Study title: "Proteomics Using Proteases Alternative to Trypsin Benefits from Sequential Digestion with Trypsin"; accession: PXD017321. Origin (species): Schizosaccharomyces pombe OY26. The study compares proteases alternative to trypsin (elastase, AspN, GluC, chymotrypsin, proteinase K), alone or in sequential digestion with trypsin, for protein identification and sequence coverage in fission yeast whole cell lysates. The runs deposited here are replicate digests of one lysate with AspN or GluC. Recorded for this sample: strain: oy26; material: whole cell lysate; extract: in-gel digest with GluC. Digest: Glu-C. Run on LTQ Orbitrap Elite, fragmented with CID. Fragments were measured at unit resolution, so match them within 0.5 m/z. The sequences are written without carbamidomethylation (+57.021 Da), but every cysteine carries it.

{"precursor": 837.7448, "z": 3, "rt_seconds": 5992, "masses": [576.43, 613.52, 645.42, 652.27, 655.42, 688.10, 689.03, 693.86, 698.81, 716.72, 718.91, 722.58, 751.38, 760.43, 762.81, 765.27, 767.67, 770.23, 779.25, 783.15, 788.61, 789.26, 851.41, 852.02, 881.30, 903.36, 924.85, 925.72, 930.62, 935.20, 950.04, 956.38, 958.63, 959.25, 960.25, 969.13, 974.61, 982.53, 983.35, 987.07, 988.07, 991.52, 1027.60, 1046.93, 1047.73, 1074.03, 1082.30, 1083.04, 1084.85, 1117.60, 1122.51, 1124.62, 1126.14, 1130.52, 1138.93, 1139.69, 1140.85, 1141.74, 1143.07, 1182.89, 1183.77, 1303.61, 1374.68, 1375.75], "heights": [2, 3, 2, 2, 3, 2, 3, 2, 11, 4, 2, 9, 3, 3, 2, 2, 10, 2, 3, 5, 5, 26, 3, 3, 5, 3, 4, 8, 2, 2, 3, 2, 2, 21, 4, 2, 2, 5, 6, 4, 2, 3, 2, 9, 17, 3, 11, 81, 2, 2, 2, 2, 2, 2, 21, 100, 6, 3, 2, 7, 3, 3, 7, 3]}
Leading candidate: ILNSPDRACYLAKQAFDEAISE
Match probability: 0.90
Monoisotopic mass: 2510.2111 Da
Matched intensity: 17%
Bonds covered: 9 of 21
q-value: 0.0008
Source protein: Checkpoint signal transducer rad24 (rad24, P42656)
Protein positions: 186-207
Observed mass: 2510.213 Da
Stretches of unproven order: N3-L11, K13-Q14, F16-D17, S21-E22
Annotation:
- 698.81: b18^3
- 851.41: b15^2
- 881.30: y8
- 982.53: b17^2
- 991.52: y9-H2O
- 1046.93: b18^2
- 1082.30: b19^2
- 1138.93: b20^2
- 1143.07: y20^2
- 1303.61: b11
- 1374.68: b12
- 1375.75: b12 13C